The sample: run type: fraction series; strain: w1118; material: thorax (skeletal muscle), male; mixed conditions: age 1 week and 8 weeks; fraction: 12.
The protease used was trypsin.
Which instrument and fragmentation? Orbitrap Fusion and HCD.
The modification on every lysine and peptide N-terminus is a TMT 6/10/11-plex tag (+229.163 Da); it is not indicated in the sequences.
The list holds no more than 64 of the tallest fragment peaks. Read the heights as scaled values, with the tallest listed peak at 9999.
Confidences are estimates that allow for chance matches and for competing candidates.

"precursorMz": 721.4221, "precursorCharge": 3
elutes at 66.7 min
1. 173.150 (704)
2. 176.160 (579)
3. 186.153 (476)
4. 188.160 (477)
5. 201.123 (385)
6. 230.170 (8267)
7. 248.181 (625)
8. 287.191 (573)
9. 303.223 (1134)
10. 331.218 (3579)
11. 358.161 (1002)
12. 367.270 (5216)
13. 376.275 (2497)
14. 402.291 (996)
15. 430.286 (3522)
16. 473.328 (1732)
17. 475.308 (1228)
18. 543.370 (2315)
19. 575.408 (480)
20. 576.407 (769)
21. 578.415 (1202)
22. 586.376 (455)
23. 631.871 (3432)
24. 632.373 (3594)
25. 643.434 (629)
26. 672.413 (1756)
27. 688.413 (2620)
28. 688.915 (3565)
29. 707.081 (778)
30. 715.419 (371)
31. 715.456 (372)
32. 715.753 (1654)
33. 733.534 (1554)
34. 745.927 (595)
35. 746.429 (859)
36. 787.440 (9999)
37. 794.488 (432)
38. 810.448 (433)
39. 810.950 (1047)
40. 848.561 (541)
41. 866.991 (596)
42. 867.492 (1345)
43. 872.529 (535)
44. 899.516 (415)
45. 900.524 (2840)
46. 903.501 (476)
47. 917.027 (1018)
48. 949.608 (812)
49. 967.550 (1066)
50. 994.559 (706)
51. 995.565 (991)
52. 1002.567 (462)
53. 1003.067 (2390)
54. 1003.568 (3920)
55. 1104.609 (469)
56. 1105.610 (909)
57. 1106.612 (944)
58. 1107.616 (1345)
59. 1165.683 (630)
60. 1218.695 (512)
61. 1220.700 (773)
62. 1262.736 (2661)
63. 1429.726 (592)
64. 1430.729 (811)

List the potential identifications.
TVLEDLPSETDKK
Match confidence: secure

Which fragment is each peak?
cleaved tag at 230.170, a1+ at 303.223, b1+ at 331.218, internal-LED at 358.161, y2++ at 367.270, y1+ at 376.275, a2+ at 402.291, b2+ at 430.286, y4++ at 475.308, b3+ at 543.370, y7++ at 631.871, y7++ iso1 at 632.373, b4+ at 672.413, y8++ at 688.413, y8++ iso1 at 688.915, precursor-H2O+++ at 715.419, precursor-NH3+++ at 715.753, y2+ at 733.534, y9++ at 745.927, y9++ iso1 at 746.429, b5+ at 787.440, y10++ at 810.448, y3+ at 848.561, y11++ at 866.991, a6+ at 872.529, b6+ at 900.524, y4+ at 949.608, y6+ at 1165.683, y7+ at 1262.736, b11+ at 1429.726, b11+ iso1 at 1430.729

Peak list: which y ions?
y1, y2, y3, y4, y6, y7, y8, y9, y10 and y11.

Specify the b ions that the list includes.
b1, b2, b3, b4, b5, b6 and b11.

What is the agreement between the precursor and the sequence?
Computed m/z 721.4223, giving -0.3 ppm error.